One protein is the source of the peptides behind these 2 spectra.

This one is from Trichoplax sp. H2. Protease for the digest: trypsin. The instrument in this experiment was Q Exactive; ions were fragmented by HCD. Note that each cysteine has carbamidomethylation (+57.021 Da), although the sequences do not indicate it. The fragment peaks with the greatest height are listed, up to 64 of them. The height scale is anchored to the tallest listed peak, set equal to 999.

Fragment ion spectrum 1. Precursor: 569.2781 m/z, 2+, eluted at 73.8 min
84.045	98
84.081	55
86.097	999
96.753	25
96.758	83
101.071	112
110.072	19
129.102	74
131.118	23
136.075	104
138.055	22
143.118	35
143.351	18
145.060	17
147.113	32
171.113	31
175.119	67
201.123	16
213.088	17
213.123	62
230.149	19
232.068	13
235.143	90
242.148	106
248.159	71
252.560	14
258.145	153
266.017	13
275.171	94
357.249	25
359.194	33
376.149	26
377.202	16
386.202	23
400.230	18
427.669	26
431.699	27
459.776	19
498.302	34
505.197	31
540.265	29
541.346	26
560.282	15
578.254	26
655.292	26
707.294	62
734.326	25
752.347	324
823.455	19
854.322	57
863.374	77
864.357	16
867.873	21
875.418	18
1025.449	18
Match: SGLQPDYETK (fairly confident)
Matched peaks: immonium E-18 = 84.045, immonium K-17 = 84.081, immonium L/I = 86.097, immonium Q = 101.071, y1-18 = 129.102, immonium Y = 136.075, internal GL-28 = 143.118, b2 = 145.060, y1 = 147.113, internal GL = 171.113, internal PD = 213.088, a3 = 230.149, internal LQ = 242.148, y2 = 248.159, b3 = 258.145, y3-18 = 359.194, internal PDY = 376.149, y3 = 377.202, b4 = 386.202, y7-18(2+) = 431.699, y4 = 540.265, y5 = 655.292, y6-18 = 734.326, y6 = 752.347, y7-17 = 863.374

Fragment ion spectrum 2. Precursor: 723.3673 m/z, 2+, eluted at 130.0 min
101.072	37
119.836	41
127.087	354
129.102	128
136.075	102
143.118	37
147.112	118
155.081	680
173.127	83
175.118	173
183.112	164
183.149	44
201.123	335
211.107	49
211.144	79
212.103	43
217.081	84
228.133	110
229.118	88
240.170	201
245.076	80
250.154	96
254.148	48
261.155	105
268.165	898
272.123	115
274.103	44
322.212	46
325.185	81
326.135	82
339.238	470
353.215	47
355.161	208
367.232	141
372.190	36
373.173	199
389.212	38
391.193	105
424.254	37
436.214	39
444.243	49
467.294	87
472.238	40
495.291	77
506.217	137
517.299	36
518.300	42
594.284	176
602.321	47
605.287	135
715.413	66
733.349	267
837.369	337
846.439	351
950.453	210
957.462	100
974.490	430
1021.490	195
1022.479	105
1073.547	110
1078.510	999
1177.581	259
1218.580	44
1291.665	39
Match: VGDTVQLQVDSER (confident)
Matched peaks: immonium Q = 101.072, a2 = 129.102, y1 = 175.118, b3 = 272.123, internal GDT = 274.103, b4-18 = 355.161, b4 = 373.173, y3 = 391.193, a5 = 444.243, b5 = 472.238, y4 = 506.217, y5 = 605.287, y6 = 733.349, y7 = 846.439, y8-17 = 957.462, y8 = 974.490, y9 = 1073.547
Probably mixed in: GPLVGAIDQGTSSSR [z=2] - b2 = 155.081, b3 = 268.165, b4 = 367.232, b5 = 424.254, y4 = 436.214, b6 = 495.291, y6 = 594.284, y8 = 837.369, y9 = 950.453, y10 = 1021.490, y11 = 1078.510, y12 = 1177.581

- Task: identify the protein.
  Alanine--tRNA ligase (TRIADDRAFT_23916, B3RVT0, Trichoplax adhaerens).

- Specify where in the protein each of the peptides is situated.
  SGLQPDYETK (145-154), VGDTVQLQVDSER (582-594).

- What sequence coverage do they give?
  They account for 23 of the protein's 959 residues (2%).